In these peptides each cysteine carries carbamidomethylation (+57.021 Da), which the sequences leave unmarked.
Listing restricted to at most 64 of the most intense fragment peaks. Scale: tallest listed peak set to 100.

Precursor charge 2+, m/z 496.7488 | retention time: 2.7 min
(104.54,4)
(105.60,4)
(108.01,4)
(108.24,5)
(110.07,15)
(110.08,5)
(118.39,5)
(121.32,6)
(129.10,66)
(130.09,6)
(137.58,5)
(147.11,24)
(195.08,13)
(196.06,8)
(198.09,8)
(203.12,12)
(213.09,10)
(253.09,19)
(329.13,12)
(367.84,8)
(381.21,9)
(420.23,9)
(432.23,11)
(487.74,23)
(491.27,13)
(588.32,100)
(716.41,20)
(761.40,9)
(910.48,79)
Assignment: EM[Oxidation]KPACIK
Confidence: 99%
PTMs: oxidation on M2; Precursor error: -0.0 ppm; Intensity explained: 57%; Bond coverage: 6 of 7; Stretches of unproven order: C6-I7
Labelled peaks:
m/z 129.10: y1-H2O
m/z 130.09: y1-NH3
m/z 147.11: y1
m/z 213.09: b2-CH4SO
m/z 329.13: internal-PAC
m/z 420.23: y3
m/z 432.23: y7++
m/z 487.74: prec-H2O++
m/z 491.27: y4
m/z 588.32: y5
m/z 716.41: y6

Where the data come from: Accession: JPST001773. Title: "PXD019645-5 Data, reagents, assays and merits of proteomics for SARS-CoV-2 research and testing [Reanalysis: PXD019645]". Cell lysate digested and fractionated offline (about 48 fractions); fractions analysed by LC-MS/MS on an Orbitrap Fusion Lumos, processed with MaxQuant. enzyme=trypsin. Tandem mass spectra were obtained on Orbitrap Fusion Lumos.